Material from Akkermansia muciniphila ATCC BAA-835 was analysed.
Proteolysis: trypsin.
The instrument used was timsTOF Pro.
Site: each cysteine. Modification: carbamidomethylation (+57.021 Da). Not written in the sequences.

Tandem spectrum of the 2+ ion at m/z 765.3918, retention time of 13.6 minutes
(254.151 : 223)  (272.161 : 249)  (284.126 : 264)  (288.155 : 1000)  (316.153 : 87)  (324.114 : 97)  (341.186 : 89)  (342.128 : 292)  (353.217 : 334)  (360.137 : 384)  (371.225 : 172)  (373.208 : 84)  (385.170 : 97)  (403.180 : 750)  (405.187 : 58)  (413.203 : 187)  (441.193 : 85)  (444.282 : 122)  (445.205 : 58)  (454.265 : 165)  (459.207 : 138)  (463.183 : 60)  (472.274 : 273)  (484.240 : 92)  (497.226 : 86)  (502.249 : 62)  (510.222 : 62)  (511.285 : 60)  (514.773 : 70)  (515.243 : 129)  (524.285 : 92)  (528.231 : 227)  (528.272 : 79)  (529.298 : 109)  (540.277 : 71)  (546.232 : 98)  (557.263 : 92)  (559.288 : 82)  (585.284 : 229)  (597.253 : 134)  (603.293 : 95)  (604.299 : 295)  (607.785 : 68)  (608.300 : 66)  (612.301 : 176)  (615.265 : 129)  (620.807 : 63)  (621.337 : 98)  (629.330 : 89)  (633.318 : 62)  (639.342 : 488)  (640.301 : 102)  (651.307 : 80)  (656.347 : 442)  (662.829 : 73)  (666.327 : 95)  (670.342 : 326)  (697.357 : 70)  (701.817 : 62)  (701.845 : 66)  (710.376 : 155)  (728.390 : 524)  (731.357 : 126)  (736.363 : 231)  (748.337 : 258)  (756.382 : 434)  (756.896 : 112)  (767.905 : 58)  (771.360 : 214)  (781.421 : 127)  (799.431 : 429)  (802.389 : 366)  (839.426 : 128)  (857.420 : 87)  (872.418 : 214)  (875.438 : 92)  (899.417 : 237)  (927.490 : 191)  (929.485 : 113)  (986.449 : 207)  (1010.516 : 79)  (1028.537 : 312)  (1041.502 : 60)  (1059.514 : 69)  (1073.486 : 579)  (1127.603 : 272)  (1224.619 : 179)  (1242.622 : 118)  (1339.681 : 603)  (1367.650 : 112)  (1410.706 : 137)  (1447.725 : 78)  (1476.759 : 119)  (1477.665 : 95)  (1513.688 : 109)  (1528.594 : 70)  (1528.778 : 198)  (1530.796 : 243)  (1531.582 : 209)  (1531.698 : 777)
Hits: {"AVTVTGQAAQTVDPAT": "high"}
Mods: none
Chemical formula: C64H108N18O25
Calculated mass: 1528.7733 Da
Precursor mass error: -2.8 ppm
Bond coverage: 12 of 15
Taxon: Akkermansia muciniphila
Residues the ladder does not order: A1-T3, Q7-A8
Assignments:
y3 +PAT: 288.155
y4 +D: 403.180
y5 +V: 502.249
y6 +T: 603.293
y7 +Q: 731.357
y8 +A: 802.389
b3 +AVT: 272.161
b4 +V: 371.225
b5 +T: 472.274
b6 +G: 529.298
b8 +QA: 728.390
b9 +A: 799.431
b10 +Q: 927.490
b11 +T: 1028.537
b12 +V: 1127.603
b13 +D: 1242.622
b14 +P: 1339.681
b15 +A: 1410.706
y4-H2O: 385.170
y5-H2O: 484.240
y6-H2O: 585.284
b3-H2O: 254.151
b4-H2O: 353.217
b5-H2O: 454.265
b6-H2O: 511.285
b7-H2O: 639.342
b8-H2O: 710.376
b9-H2O: 781.421
b11-H2O: 1010.516
b13-H2O: 1224.619
a5: 444.282
p-H2O++: 756.382
internal DPA: 284.126
internal TVDP: 413.203